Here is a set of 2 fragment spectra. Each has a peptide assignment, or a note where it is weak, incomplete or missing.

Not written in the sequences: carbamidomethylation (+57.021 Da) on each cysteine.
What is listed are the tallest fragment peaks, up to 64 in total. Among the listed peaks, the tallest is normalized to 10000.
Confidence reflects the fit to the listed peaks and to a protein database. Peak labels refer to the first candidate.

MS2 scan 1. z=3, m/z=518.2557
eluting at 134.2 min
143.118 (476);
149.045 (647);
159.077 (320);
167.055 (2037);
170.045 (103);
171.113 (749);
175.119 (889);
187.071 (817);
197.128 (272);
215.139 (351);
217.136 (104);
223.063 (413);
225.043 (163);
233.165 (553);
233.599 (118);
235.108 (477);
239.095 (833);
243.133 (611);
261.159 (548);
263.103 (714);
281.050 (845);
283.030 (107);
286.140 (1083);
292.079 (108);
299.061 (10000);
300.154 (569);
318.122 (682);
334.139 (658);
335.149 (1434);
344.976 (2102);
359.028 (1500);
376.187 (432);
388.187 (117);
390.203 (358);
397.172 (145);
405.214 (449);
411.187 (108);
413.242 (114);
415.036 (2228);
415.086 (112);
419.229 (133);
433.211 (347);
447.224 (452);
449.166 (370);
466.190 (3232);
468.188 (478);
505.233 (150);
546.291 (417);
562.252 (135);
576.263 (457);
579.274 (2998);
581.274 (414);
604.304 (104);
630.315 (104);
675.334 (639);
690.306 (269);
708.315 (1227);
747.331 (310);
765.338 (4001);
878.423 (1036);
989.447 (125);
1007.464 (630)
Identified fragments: 143.118 a2; 159.077 int AD-28; 171.113 b2; 175.119 y1; 187.071 int AD; 215.139 int LE-28; 233.165 int FL-28; 233.599 y3^2+; 235.108 int DF-28; 243.133 int LE; 261.159 int FL; 263.103 int DF; 286.140 b3; 292.079 int MC; 300.154 int ELG; 318.122 y2-17; 334.139 int ADF; 335.149 y2; 376.187 int DFL; 390.203 int FLE; 405.214 a4; 413.242 int LELG; 433.211 b4; 447.224 int ADFL; 449.166 y3-17; 466.190 y3; 505.233 int DFLE; 546.291 b5; 562.252 y4-17; 579.274 y4; 675.334 b6; 690.306 y5-18; 708.315 y5; 747.331 y6-18; 765.338 y6; 878.423 y7; 989.447 y8-18; 1007.464 y8
Peptide call: VADFLELGELMCR, tentative / VADFIELGELMCR, tentative
These differ only by I and L, which have the same mass.

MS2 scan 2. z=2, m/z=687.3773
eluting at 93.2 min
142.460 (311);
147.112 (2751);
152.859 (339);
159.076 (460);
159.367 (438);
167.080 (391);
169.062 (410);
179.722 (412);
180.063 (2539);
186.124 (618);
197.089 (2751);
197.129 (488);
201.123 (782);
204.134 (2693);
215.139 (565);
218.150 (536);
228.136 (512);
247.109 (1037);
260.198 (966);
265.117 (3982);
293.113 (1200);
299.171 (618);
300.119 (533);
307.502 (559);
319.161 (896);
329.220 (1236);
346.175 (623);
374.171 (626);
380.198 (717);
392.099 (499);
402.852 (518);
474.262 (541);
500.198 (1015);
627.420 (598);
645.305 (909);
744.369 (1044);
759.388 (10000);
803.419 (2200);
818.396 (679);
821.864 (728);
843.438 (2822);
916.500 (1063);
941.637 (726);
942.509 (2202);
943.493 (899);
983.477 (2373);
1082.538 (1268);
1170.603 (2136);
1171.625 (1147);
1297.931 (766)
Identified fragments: 147.112 y1; 186.124 y2-18; 204.134 y2; 319.161 y3; 374.171 int EML; 645.305 b5; 744.369 b6; 843.438 b7; 942.509 b8
Peptide call: REMLDVVVIDGK, firm
Matched intensity: 23%

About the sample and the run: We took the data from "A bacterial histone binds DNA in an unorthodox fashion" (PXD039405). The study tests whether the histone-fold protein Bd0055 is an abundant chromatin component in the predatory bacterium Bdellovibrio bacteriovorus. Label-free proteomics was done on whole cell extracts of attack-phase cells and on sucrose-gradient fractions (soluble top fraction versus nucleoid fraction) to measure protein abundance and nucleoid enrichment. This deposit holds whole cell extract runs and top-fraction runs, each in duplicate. Protein cleavage by trypsin. Which fragmentation method? HCD.